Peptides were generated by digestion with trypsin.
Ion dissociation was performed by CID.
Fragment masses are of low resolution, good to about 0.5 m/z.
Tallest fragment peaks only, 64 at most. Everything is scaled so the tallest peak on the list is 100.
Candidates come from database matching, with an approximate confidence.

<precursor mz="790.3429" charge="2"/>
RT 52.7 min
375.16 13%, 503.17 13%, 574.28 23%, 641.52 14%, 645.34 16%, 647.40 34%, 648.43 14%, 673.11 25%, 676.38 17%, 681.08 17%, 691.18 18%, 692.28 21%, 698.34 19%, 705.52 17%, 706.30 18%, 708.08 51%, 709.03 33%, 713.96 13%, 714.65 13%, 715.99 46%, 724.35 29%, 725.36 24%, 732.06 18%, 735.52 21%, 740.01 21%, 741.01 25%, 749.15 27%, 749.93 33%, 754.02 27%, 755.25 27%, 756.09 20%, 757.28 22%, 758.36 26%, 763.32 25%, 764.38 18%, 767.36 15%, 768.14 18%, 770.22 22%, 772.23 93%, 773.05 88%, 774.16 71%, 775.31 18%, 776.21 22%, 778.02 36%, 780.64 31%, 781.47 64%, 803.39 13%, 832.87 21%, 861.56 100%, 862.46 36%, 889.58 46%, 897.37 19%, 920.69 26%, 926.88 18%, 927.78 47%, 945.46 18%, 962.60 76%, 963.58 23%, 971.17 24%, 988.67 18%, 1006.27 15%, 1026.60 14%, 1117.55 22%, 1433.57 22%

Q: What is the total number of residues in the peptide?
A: The peptide has 14 residues.

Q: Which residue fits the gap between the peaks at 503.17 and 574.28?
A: The spacing of 71.11 matches alanine (A), whose residue mass is 71.04.

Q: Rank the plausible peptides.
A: SMDEDLDEAAQEVK (secure)

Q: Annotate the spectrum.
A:
375.16 y3
503.17 y4
574.28 y5
645.34 y6
889.58 y8
1117.55 y10
691.18 b6
1006.27 b9
1433.57 b13
757.28 y7-NH3
673.11 b6-H2O
781.47 p-H2O(2+)

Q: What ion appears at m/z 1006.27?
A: Assignment for m/z 1006.27: b9, i.e. the first 9 residues (SMDEDLDEA), charge 1+.